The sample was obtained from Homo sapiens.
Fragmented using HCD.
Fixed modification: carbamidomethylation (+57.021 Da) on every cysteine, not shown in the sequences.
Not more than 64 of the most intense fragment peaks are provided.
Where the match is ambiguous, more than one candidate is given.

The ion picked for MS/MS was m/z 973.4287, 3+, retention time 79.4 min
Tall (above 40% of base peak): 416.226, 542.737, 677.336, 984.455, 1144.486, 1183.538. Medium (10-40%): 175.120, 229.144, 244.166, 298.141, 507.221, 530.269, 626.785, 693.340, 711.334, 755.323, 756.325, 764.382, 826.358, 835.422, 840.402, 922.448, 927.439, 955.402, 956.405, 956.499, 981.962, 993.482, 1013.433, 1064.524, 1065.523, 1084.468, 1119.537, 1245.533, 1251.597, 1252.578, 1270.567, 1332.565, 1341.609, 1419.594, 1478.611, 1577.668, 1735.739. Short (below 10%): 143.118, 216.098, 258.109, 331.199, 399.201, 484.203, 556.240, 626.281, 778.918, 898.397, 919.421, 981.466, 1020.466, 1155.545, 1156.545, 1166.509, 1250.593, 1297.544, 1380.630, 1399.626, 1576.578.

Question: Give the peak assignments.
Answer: 175.120 [y(1) +R], 416.226 [y(4) +PGS], 530.269 [y(5) +N], 677.336 [y(6) +F], 840.402 [y(7) +Y], 927.439 [y(8) +S], 984.455 [y(9) +G], 1144.486 [y(10) +C], 1245.533 [y(11) +T], 1332.565 [y(12) +S], 1419.594 [y(13) +S], 1577.668 [y(15) +GT], 1735.739 [y(17) +SA], 1013.433 [b(9)], 507.221 [b(9)^2], 1084.468 [b(10) +A], 542.737 [b(10)^2], 1183.538 [b(11) +V], 1270.567 [b(12) +S], 1341.609 [b(13) +A], 399.201 [y(4)-NH3], 1020.466 [b(10)-CH4SO], 1119.537 [b(11)-CH4SO], 1166.509 [b(11)-NH3], 626.785 [b(12)-H2O^2], 143.118 [a(2)], 1155.545 [a(11)], 216.098 [internal SAG], 1156.545 [a(11) isotope]

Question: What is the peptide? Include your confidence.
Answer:
- AVINHM(ox)CGNAVSAGTSSTCGSYFNPGSR (very strong)

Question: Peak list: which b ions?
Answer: b9, b10, b11, b12 and b13.

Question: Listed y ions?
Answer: y1, y4, y5, y6, y7, y8, y9, y10, y11, y12, y13, y15 and y17.

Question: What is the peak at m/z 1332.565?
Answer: The peak at m/z 1332.565 is assigned to y(12), which represents the last 12 residues (STCGSYFNPGSR), charge 1+.

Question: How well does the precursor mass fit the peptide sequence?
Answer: The m/z should be 973.4253 in theory, so the error is +3.5 ppm.